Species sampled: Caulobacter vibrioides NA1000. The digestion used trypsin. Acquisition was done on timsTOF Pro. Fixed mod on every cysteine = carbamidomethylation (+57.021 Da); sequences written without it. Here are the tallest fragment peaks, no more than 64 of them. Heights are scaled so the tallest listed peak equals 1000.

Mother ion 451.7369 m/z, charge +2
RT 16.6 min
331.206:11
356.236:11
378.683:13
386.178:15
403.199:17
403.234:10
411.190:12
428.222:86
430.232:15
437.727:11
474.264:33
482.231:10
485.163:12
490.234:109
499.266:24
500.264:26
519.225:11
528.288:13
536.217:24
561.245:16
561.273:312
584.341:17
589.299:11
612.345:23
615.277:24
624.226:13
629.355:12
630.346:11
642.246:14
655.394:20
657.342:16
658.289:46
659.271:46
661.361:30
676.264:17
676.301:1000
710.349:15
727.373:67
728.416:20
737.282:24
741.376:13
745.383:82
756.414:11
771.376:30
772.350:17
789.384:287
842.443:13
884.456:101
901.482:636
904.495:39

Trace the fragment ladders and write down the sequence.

Given a precursor m/z of 451.7369 and a charge of 2+, the neutral mass equals 901.459 Da.

y ions: C-terminus first, starting mass water plus a proton (19.018):
y 403.199: +384.181 = a stretch of undetermined residues
y 490.234: +87.035 = S
y 561.273: +71.039 = A
y 676.301: +115.028 = D
y 789.384: +113.083 = L/I
Delta (MH+ - last y): 113.08 = L/I

Reading, N- to C-terminus: LLDAS(384.181 Da) (unresolved stretches are given as masses). Read L as L or I.

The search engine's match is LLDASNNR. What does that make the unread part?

NNR weighs 384.187, for the gap of 384.181.
Peptide mass: 901.462 Da (calculated).

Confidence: confident
Fragment annotation:
  676.30 y6
  561.27 y5
  789.38 y7
  490.23 y4
  659.27 y6-17
  658.29 y6-18
  771.38 y7-18
  500.26 b5
  403.20 y3
  772.35 y7-17
  386.18 y3-17
  710.35 b7-18